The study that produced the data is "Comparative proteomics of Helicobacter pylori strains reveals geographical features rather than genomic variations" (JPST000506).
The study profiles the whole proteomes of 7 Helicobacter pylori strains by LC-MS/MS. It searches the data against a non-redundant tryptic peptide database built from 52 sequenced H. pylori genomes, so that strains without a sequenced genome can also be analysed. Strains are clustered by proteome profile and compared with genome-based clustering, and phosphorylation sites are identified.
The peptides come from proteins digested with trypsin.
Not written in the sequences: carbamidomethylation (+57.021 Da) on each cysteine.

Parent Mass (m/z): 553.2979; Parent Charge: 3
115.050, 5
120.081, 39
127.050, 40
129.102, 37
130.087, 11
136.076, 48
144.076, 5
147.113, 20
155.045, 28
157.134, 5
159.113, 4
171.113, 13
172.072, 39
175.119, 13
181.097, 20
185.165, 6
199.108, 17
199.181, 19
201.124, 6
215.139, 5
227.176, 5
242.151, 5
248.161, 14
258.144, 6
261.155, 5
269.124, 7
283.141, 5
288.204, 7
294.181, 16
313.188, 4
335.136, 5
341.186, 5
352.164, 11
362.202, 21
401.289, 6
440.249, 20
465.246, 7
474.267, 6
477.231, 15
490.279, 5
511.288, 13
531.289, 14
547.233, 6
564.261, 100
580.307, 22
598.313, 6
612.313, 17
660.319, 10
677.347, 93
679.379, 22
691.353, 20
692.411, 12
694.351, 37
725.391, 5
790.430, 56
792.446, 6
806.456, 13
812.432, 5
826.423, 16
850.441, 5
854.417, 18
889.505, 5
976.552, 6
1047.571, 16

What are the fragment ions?
147.113  y1 +K
248.161  y2 +T
362.202  y3 +N
477.231  y4 +D
564.261  y5 +S
677.347  y6 +L
790.430  y7 +I
889.505  y8 +V
1047.571  y10 +AS
172.072  b2 +GN
269.124  b3 +P
129.102  y1-18
130.087  y1-17
547.233  y5-17
660.319  y6-17
155.045  b2-17
352.164  b4-18
465.246  b5-18
850.441  b9-18
144.076  a2
171.113  internal PT-28
181.097  internal PT-18
199.108  internal PT
199.181  internal IL-28
201.124  internal LS
215.139  internal TI
227.176  internal IL
242.151  internal IQ
258.144  internal ASV
313.188  internal IQA
440.249  internal PTIQ
511.288  internal PTIQA

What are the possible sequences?
GNPTIQASVILSDNTK, near certain, 99%

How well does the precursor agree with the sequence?
Error in ppm: +2.2 (calculated m/z 553.2967).